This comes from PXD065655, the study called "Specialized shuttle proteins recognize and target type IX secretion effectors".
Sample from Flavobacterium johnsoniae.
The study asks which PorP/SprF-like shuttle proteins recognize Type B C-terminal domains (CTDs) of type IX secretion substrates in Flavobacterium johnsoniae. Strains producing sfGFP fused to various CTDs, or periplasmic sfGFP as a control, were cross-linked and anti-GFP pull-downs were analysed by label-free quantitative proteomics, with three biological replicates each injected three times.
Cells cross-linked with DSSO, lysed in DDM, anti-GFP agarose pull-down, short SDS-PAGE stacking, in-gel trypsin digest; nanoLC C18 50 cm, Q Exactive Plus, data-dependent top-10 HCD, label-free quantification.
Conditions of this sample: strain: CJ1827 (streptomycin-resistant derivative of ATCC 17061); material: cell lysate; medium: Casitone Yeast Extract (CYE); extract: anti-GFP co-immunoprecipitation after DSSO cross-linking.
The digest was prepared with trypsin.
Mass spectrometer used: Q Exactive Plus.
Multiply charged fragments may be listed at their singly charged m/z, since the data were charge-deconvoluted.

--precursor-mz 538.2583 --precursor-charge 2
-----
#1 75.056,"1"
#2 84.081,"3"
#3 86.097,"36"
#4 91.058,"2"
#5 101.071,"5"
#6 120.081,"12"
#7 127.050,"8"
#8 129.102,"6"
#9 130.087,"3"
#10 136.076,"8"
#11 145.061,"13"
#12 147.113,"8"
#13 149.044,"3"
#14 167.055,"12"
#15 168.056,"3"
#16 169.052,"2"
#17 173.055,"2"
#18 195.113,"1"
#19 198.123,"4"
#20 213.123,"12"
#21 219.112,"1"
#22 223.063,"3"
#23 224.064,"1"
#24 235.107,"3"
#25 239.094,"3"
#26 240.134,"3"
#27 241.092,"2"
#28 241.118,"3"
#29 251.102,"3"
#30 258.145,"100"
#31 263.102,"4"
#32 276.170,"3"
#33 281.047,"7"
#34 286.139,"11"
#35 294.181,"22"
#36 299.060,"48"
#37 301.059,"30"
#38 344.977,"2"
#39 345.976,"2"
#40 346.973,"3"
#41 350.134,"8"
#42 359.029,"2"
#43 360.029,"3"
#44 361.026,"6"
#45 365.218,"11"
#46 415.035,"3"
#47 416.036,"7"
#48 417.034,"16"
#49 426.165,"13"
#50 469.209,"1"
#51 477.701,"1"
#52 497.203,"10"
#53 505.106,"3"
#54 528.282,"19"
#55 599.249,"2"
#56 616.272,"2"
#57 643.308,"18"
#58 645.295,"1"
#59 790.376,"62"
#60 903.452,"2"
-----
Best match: [Carbamidomethyl]-DLFDYAFK
Estimated probability: 0.60
Lower-ranked matches: D[Carbamidomethyl]LFDYAFK, probability 0.30
Localization is not certain.
Fragment annotation for the first candidate: 258.145 is a2, 790.376 is y6, 86.097 is L/I immonium, 294.181 is y2, 528.282 is y4, 643.308 is y5, 426.165 is int. FDY, 145.061 is a1, 120.081 is F immonium, 286.139 is b2, 365.218 is y3, 497.203 is int. FDYA, 147.113 is y1, 136.076 is Y immonium, 350.134 is int. DYA, 129.102 is y1-18, 263.102 is int. FD, 130.087 is y1-17, 276.170 is y2-18, 235.107 is int. YA, 84.081 is K-17 immonium, 173.055 is b1, 903.452 is y7, 219.112 is int. AF